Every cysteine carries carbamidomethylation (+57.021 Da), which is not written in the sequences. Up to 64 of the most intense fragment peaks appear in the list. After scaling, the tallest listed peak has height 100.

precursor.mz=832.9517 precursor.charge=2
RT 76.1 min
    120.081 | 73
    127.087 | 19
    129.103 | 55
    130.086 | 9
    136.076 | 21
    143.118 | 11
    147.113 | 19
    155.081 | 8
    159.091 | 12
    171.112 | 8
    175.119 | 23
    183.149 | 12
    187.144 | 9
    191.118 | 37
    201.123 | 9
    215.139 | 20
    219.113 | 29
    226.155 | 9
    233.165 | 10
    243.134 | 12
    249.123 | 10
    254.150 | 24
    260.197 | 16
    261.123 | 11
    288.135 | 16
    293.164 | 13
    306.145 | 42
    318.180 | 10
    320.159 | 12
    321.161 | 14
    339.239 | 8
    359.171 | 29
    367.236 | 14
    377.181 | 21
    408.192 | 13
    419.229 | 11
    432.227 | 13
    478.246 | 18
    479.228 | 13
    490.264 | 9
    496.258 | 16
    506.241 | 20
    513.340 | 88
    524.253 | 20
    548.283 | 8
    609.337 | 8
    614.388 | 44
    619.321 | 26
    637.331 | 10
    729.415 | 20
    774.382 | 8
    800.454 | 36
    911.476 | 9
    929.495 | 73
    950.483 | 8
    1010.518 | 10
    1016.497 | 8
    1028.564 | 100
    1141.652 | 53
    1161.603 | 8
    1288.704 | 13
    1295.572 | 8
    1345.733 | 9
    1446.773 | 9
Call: AFTGFIVEADTPGVIK (99%)
Modified residues: none; Formula: C78H121N17O23; Theoretical neutral mass: 1663.8821 Da; Backbone bonds with an ion: 12 of 15; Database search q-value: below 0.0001; Source protein: Medium-chain specific acyl-CoA dehydrogenase, mitochondrial (DPMN_179568, A0A9D4IKW3); Protein's organism: Dreissena polymorpha; Order not fixed by the main ion series: A1-F2, P12-V14
Peak identities:
    120.081 | 73 [immonium F]
    127.087 | 19 [PG-CO internal]
    129.103 | 55 [y1-H2O+]
    130.086 | 9 [y1-NH3+]
    136.076 | 21 [unknown]
    143.118 | 11 [unknown]
    147.113 | 19 [y1+]
    155.081 | 8 [PG internal]
    159.091 | 12 [unknown]
    171.112 | 8 [unknown]
    175.119 | 23 [unknown]
    183.149 | 12 [unknown]
    187.144 | 9 [unknown]
    191.118 | 37 [a2+]
    201.123 | 9 [unknown]
    215.139 | 20 [unknown]
    219.113 | 29 [b2+]
    226.155 | 9 [unknown]
    233.165 | 10 [unknown]
    243.134 | 12 [unknown]
    249.123 | 10 [FT internal]
    254.150 | 24 [PGV internal]
    260.197 | 16 [y2+]
    261.123 | 11 [unknown]
    288.135 | 16 [FTG-H2O internal]
    293.164 | 13 [unknown]
    306.145 | 42 [FTG internal]
    318.180 | 10 [GFI internal]
    320.159 | 12 [b3+]
    321.161 | 14 [unknown]
    339.239 | 8 [unknown]
    359.171 | 29 [b4-H2O+]
    367.236 | 14 [PGVI internal]
    377.181 | 21 [b4+]
    408.192 | 13 [unknown]
    419.229 | 11 [TGFI internal]
    432.227 | 13 [unknown]
    478.246 | 18 [unknown]
    479.228 | 13 [unknown]
    490.264 | 9 [unknown]
    496.258 | 16 [a5+]
    506.241 | 20 [b5-H2O+]
    513.340 | 88 [y5+]
    524.253 | 20 [b5+]
    548.283 | 8 [unknown]
    609.337 | 8 [a6+]
    614.388 | 44 [y6+]
    619.321 | 26 [b6-H2O+]
    637.331 | 10 [b6+]
    729.415 | 20 [y7+]
    774.382 | 8 [unknown]
    800.454 | 36 [y8+]
    911.476 | 9 [y9-H2O+]
    929.495 | 73 [y9+]
    950.483 | 8 [unknown]
    1010.518 | 10 [unknown]
    1016.497 | 8 [unknown]
    1028.564 | 100 [y10+]
    1141.652 | 53 [y11+]
    1161.603 | 8 [unknown]
    1288.704 | 13 [y12+]
    1295.572 | 8 [unknown]
    1345.733 | 9 [y13+]
    1446.773 | 9 [y14+]

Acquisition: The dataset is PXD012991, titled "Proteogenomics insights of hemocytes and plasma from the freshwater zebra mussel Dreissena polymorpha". The sample was taken from Dreissena polymorpha. Protein digestion was performed with trypsin. The experiment used Q Exactive as its mass spectrometer.